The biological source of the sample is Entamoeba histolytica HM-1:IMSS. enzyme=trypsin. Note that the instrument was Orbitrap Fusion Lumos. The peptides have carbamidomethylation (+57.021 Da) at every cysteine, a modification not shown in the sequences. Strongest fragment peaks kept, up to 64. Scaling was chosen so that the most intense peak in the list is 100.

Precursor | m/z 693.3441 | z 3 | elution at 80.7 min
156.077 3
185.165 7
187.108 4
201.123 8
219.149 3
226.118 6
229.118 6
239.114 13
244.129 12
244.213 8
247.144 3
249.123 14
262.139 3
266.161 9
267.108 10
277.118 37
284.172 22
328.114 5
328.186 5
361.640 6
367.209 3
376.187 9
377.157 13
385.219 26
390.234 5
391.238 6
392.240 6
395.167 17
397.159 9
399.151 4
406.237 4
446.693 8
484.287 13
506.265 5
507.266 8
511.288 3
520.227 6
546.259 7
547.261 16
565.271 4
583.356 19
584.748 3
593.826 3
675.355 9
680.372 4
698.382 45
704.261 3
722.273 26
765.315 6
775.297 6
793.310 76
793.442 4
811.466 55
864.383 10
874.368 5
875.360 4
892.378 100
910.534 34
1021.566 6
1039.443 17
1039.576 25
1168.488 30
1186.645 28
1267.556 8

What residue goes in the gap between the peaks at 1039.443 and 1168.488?
With a residue mass of 129.043, glutamate (E) matches the gap of 129.045.

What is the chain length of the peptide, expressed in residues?
18 residues long.

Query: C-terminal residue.
K, lysine.

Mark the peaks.
m/z 284.172: y2
m/z 385.219: y3
m/z 484.287: y4
m/z 583.356: y5
m/z 698.382: y6
m/z 811.466: y7
m/z 406.237: y7²⁺
m/z 910.534: y8
m/z 1039.576: y9
m/z 1186.645: y10
m/z 593.826: y10²⁺
m/z 267.108: b2
m/z 395.167: b3
m/z 722.273: b6
m/z 361.640: b6²⁺
m/z 793.310: b7
m/z 397.159: b7²⁺
m/z 892.378: b8
m/z 446.693: b8²⁺
m/z 1039.443: b9
m/z 520.227: b9²⁺
m/z 1168.488: b10
m/z 584.748: b10²⁺
m/z 1267.556: b11
m/z 266.161: y2-H2O
m/z 367.209: y3-H2O
m/z 680.372: y6-H2O
m/z 1021.566: y9-H2O
m/z 511.288: y9-H2O²⁺
m/z 377.157: b3-H2O
m/z 704.261: b6-H2O
m/z 775.297: b7-H2O
m/z 874.368: b8-H2O
m/z 239.114: a2
m/z 765.315: a7
m/z 864.383: a8
m/z 201.123: internal-VT
m/z 219.149: internal-VF-CO
m/z 226.118: internal-QP
m/z 229.118: internal-EV
m/z 247.144: internal-VF
m/z 249.123: internal-FE-CO
m/z 277.118: internal-FE
m/z 328.114: internal-PDD
m/z 328.186: internal-VID
m/z 376.187: internal-VFE
m/z 399.151: internal-PDDA

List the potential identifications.
* HEQPDDAVFEVIDVVTHK (99%)

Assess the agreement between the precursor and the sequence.
Calculated m/z 693.3445 implies an error of -0.6 ppm.

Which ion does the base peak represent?
m/z 892.378, ion b8, the first 8 residues (HEQPDDAV), charge 1+.

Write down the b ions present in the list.
b2, b3, b6, b7, b8, b9, b10 and b11.